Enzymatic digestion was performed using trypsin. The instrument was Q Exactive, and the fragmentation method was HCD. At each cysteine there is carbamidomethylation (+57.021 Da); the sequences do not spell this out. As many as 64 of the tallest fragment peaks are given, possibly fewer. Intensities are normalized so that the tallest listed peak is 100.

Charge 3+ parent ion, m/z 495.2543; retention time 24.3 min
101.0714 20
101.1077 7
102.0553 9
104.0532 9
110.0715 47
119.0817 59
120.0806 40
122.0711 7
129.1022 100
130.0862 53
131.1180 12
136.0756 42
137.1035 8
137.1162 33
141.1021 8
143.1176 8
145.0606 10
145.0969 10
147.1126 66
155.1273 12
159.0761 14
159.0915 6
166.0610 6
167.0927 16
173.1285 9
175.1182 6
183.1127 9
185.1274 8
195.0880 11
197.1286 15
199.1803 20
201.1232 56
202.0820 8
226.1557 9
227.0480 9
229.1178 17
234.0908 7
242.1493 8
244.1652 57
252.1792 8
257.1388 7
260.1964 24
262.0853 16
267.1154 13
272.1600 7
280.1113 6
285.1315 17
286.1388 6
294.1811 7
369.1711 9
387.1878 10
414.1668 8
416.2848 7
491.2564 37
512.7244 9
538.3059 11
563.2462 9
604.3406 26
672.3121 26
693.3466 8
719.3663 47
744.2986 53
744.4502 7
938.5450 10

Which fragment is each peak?
- 147.1126: y1 +K
- 260.1964: y2 +L
- 416.2848: y4 +GV
- 744.4502: y7 +SLQ
- 938.5450: y9 +GH
- 538.3059: y10 2+ +H
- 262.0853: b2 +TC
- 414.1668: b7 2+
- 563.2462: b10 2+ +LQG
- 129.1022: y1-H2O
- 130.0862: y1-NH3
- 234.0908: a2
- 101.0714: Imm-Q
- 101.1077: Imm-K
- 110.0715: Imm-H
- 120.0806: Imm-F

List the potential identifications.
1. TCFHGHSLQGVLK | 99%

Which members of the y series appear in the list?
y1, y2, y4, y7, y9 and y10.

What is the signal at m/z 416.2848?
The ion y4 gives the peak at m/z 416.2848; it corresponds to the last 4 residues (GVLK), charge 1+.

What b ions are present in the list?
b2, b7 and b10.